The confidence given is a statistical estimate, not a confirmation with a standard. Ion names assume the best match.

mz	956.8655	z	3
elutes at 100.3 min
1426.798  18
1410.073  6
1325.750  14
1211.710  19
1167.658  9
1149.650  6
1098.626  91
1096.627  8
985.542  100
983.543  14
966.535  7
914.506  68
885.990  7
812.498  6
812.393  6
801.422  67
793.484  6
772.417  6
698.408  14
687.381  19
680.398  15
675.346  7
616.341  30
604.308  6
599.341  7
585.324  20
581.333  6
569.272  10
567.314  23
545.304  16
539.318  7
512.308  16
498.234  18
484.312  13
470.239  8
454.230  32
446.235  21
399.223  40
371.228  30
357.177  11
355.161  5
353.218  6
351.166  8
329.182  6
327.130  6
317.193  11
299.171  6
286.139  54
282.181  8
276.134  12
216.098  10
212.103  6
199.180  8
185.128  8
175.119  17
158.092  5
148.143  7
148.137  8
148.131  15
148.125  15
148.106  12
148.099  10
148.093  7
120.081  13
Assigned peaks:
175.119,y1 +R
317.193,y3 +AA
446.235,y4 +E
545.304,y5 +V
616.341,y6 +A
687.381,y7 +A
801.422,y8 +N
914.506,y9 +L
985.542,y10 +A
1098.626,y11 +L
1211.710,y12 +I
1325.750,y13 +N
1426.798,y14 +T
286.139,b3 +IGD
399.223,b4 +I
512.308,b5 +I
599.341,b6 +S
698.408,b7 +V
983.543,b10 +IDG
1096.627,b11 +I
1167.658,b12 +A
158.092,y1-NH3
581.333,b6-H2O
680.398,b7-H2O
793.484,b8-H2O
1149.650,b12-H2O
371.228,a4
484.312,a5
185.128,int. IA
216.098,int. TN
276.134,int. FQ
299.171,int. ALN
329.182,int. TNI
357.177,int. DGIA
120.081,immonium F
Proposed peptides: {"IGDIISVIDGIAFQTNILALNAAVEAAR": "almost certain, 99%"}
Elemental formula: C128H214N34O40
Intensity explained: 73%
Bond coverage: 21 of 27
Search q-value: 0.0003
Organism: Escherichia coli

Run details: Taxon: Escherichia coli. The study develops a neural network (xiRT) to predict chromatographic retention times of crosslinked peptides and uses them to rescore crosslink identifications. Data come from a DSS-crosslinked E. coli lysate separated by SEC, SCX, hSAX and reversed-phase chromatography, and from a crosslinked Fanconi anaemia monoubiquitin ligase complex separated by SCX and reversed phase. E. coli K-12 lysate SEC-fractionated, crosslinked with DSS, pooled, reduced/alkylated, LysC/trypsin digested, SCX and hSAX fractionated; nano-RP C18 50 cm LC, Q Exactive HF (or Fusion Lumos), top10 stepped-HCD, precursors z=3-6. Experimental condition: material: Fanconi anaemia monoubiquitin ligase complex; extract: SCX fractionation; fraction: SCX 25 to 28. Proteins were cut into peptides with trypsin.